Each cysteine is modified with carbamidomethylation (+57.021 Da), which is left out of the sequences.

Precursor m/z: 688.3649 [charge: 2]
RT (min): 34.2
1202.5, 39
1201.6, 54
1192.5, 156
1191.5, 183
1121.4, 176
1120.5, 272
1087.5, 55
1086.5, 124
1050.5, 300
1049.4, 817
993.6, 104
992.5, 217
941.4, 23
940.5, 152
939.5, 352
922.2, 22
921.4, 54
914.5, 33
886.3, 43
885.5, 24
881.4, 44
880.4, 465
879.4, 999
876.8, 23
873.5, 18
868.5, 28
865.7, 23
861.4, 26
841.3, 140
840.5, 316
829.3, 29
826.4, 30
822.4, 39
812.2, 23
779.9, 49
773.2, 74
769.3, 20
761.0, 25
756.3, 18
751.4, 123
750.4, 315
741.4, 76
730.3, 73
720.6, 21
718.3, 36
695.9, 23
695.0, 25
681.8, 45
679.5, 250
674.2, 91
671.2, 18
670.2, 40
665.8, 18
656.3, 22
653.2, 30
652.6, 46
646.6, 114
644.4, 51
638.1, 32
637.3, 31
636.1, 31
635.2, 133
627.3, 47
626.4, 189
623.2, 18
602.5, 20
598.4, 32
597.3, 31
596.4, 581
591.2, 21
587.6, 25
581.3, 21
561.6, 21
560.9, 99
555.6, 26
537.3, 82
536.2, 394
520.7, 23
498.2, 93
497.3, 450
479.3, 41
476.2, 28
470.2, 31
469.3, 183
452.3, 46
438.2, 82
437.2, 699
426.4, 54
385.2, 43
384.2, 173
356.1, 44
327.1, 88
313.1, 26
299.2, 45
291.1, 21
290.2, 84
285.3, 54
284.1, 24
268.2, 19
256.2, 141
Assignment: ALAAGIEDVVFDR
Chance of being right: 99%
Modified residues: none | Formula: C61H98N16O20 | Intensity explained: 84% | Bonds covered: 11 of 12 | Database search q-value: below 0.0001 | Source protein: Large ribosomal subunit protein uL18 (rplR, A0AAC9W207) | Protein positions: 87-99 | Measured neutral mass: 1374.715 Da
Ions assigned:
y7 879.4
y9 1049.4
y3 437.2
y11^2 596.4
y7 iso1 880.4
b6 497.3
y4 536.2
b10 939.5
b9 840.5
y6 750.4
y9 iso1 1050.5
y10 1120.5
p-18^2 679.5
y8 992.5
b7 626.4
a6 469.3
y11 1191.5
y10 iso1 1121.4
b5 384.2
y11 iso1 1192.5
b10 iso1 940.5
b3 256.2
b9 iso1 841.3
y5 635.2
b11 1086.5
y6 iso1 751.4
y8 iso1 993.6
y10^2 560.9
b6 iso1 498.2
b4 327.1
y2 290.2
y4 iso1 537.3
y3 iso1 438.2
b8 741.4
b11 iso1 1087.5
b10-18 921.4
b12 1201.6
b7 iso1 627.3
a4 299.2
b5 iso1 385.2
b6-18 479.3
b12 iso1 1202.5
b9-18 822.4
y5 iso1 636.1
y7-18 861.4
b10-18 iso1 922.2

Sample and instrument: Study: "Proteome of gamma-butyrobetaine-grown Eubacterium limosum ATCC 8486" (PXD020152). Sample: Eubacterium limosum. Experimental condition: strain: ATCC 8486; genome: CP019962.1; material: cells; treatment: gamma-butyrobetaine as growth substrate; dose: 50 mM; medium: defined anaerobic low salt medium. Protease: trypsin. Note that the instrument was Orbitrap Fusion. Fragments were measured at unit resolution, so match them within 0.5 m/z.